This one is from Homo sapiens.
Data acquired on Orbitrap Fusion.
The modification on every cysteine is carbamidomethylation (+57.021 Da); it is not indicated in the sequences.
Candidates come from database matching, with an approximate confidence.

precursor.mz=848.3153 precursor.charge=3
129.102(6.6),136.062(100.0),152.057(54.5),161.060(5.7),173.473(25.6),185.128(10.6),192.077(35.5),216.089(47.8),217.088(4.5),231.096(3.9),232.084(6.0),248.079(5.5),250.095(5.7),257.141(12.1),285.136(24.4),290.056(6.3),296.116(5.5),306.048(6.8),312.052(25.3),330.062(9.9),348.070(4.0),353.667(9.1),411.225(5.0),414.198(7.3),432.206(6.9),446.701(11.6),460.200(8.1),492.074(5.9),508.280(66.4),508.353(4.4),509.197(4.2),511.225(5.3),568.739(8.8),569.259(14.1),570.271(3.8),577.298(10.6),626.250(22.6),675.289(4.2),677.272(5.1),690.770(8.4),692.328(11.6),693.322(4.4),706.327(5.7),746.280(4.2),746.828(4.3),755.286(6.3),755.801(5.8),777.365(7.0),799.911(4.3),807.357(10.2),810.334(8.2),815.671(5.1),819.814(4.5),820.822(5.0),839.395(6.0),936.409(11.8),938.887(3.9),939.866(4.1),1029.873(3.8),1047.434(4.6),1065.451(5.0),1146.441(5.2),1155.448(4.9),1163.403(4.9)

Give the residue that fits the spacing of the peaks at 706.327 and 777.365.
The gap comes to 71.038. The residue that fits is alanine (A), residue mass 71.037.

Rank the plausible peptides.
- HFFHHADEDDEEEDDS(+79.97)PPER(+10.01)	0.99

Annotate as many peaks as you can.
185.128 → y1
257.141 → a2
285.136 → b2
353.667 → b5^2
411.225 → y3
414.198 → b3-H2O
432.206 → b3
446.701 → b7^2
508.280 → y4
511.225 → b8^2
568.739 → b9^2
569.259 → b4
570.271 → b4 M+1
577.298 → y5-H3PO4
626.250 → b10^2
690.770 → b11^2
692.328 → y6-H3PO4
693.322 → y6-H3PO4 M+1
706.327 → b5
746.280 → b12-H2O^2
755.286 → b12^2
777.365 → b6
807.357 → y7-H3PO4
815.671 → parent-H3PO4^3
819.814 → b13^2
936.409 → y8-H3PO4
1065.451 → y9-H3PO4

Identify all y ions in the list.
y1, y3 and y4.